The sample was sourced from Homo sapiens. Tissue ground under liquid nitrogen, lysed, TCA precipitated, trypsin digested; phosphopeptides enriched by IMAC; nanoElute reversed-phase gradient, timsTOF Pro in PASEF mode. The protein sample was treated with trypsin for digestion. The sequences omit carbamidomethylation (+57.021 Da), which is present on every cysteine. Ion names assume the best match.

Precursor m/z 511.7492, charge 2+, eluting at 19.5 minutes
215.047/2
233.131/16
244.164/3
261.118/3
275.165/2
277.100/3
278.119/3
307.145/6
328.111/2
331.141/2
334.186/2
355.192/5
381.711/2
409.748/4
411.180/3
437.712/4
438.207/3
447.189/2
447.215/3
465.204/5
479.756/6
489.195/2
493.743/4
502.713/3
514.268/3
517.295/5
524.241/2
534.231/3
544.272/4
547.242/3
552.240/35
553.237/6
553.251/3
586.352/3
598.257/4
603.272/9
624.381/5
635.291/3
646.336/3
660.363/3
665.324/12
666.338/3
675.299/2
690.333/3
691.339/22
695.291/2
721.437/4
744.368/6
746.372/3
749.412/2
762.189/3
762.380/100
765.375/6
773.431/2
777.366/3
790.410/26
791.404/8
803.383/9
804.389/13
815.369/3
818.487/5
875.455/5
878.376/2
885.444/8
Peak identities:
ion	m/z
y2 +CK	307.145
y4 +GT	465.204
y5 +S	552.240
y6 +I	665.324
y7 +P	762.380
y8 +L	875.455
y5-H2O	534.231
y7-H2O	744.368
a2	233.131
internal-PISG	355.192
Hits:
1. M(ox)LPISGTCK (0.99)
Modifications: oxidation on M1 | Molecular formula: C42H75N11O14S2 | Monoisotopic mass: 1021.4936 Da | Bond coverage: 6 of 8 | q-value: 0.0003 | Source protein: THUMP domain-containing protein 1 (THUMPD1, Q9NXG2) | Protein positions: 162-170 | Order not shown by the fragments: G6-T7, C8-K9